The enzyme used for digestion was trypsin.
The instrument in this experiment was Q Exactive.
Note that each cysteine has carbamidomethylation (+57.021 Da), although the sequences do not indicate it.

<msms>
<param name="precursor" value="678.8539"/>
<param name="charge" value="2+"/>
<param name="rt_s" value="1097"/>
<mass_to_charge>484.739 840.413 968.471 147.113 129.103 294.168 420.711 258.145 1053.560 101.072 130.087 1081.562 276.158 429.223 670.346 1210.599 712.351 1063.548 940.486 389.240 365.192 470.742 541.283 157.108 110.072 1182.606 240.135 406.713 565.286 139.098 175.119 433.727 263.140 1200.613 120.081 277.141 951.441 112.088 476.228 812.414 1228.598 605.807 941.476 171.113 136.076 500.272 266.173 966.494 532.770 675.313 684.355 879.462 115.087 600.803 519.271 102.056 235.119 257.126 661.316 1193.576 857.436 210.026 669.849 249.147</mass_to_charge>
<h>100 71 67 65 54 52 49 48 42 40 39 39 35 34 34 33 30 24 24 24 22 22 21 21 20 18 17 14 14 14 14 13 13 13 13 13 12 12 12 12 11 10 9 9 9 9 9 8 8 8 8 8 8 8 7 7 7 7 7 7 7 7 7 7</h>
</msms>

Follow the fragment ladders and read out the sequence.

Precursor record: m/z 678.8539 | charge 2+ | neutral mass 1355.693 Da.

y series, C-terminal end first, starting from the mass of water plus a proton (19.018):
y1 147.113: +128.095 = K
y2 276.158: +129.045 = E
y3 389.240: +113.082 = L/I
y? 879.462: +490.222 = a gap, left open
y? 966.494: +87.032 = S
y? 1063.548: +97.054 = P
y? 1200.613: +137.065 = H
Going from the last y ion to the whole peptide (MH+): 156.09 = R

From the N-terminus, the b series, with one proton (1.007) as its origin:
b2 294.168: +293.161 = a gap that could be H + R
b? 565.286: +271.118 = a gap that could be D + R
b? 712.351: +147.065 = F
b? 840.413: +128.062 = Q
b? 968.471: +128.058 = Q
b? 1081.562: +113.091 = L/I
b? 1210.599: +129.037 = E
Subtracting water and the last b ion from MH+: 128.09 = K

Between the cleavages of b 565.286 and y 879.462, by the precursor mass: 87.04 = S

RHPSSFQQLEK, calculated mass 1355.695 Da, is the peptide that was matched. The masses do not tell L from I, so that choice is not read from the ladders.

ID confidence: almost certain
Fragment assignments:
* 147.113 = y1
* 276.158 = y2
* 389.240 = y3
* 879.462 = y7
* 966.494 = y8
* 1063.548 = y9
* 1200.613 = y10
* 600.803 = y10++
* 294.168 = b2
* 565.286 = b5
* 712.351 = b6
* 840.413 = b7
* 420.711 = b7++
* 968.471 = b8
* 484.739 = b8++
* 1081.562 = b9
* 541.283 = b9++
* 1210.599 = b10
* 605.807 = b10++
* 129.103 = y1-H2O
* 130.087 = y1-NH3
* 258.145 = y2-H2O
* 500.272 = y4-NH3
* 1182.606 = y10-H2O
* 277.141 = b2-NH3
* 951.441 = b8-NH3
* 476.228 = b8-NH3++
* 532.770 = b9-NH3++
* 1193.576 = b10-NH3
* 266.173 = a2
* 684.355 = a6
* 812.414 = a7
* 1053.560 = a9
* 669.849 = precursor-H2O++
* 670.346 = precursor-NH3++
* 235.119 = int(HP)
* 257.126 = int(QQ)
* 675.313 = int(PSSFQQ)
* 101.072 = immonium Q
* 102.056 = immonium E
* 110.072 = immonium H
* 112.088 = immonium R-NH3
* 120.081 = immonium F